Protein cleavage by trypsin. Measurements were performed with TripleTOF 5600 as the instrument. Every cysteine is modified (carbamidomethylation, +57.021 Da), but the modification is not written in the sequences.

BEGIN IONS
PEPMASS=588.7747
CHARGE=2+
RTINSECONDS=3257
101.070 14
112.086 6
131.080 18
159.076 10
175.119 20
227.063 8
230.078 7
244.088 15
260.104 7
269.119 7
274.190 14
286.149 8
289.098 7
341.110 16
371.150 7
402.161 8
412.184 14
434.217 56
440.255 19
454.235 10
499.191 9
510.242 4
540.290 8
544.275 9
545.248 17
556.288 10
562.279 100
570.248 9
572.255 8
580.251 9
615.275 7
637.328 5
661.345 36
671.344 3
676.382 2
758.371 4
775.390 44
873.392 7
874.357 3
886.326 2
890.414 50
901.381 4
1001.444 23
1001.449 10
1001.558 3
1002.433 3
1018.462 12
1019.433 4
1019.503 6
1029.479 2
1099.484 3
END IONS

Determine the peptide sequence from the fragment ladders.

The precursor at m/z 588.7747 with charge 2+ has a neutral mass of 1175.535 Da.

y ladder from the C-terminus, baseline water + proton = 19.018:
y1 175.119: +156.101 = R
y2 274.190: +99.071 = V
y3 434.217: +160.027 = C(+57.02)
y4 562.279: +128.062 = Q
y5 661.345: +99.066 = V
y6 775.390: +114.045 = N
y7 890.414: +115.024 = D
y8 1018.462: +128.048 = Q
Gap between the last y ion and the whole peptide (MH+): 158.08 = a gap that fits A + S, or G + T (order open)

b ladder, starting at 1.007 for a proton, read from the N-terminus:
b2 159.076: +158.069 = a gap that fits A + S, or G + T (order open)
b4 402.161: +243.085 = a gap that fits D + Q, or E + N, or G + W (order open)
b6 615.275: +213.114 = a gap that fits G + R, or N + V (order open)
b 1002.433: +387.158 = a stretch of undetermined residues
Interval from the last b ion to the full peptide (MH+ less H2O): 156.10 = R

These steps get as far as [158.069 Da]QDNVQCVR, leaving the gaps open.

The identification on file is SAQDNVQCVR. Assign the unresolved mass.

Gap 158.069 -> SA (158.069)
Peptide mass: 1175.535 Da (calculated).

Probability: 99%
Explained peaks: immonium Q (101.07), immonium R-NH3 (112.09), a2 (131.08), b2 (159.08), y1 (175.12), int(DN) (230.08), int(CV) (260.10), y2 (274.19), int(QC) (289.10), b4 (402.16), y3 (434.22), y4-NH3 (545.25), y4 (562.28), precursor-NH3++ (580.25), b6 (615.28), y5 (661.35), y6-NH3 (758.37), y6 (775.39), y7-NH3 (873.39), b8-NH3 (886.33), y7 (890.41), y8-NH3 (1001.45), b9 (1002.43), y8 (1018.46)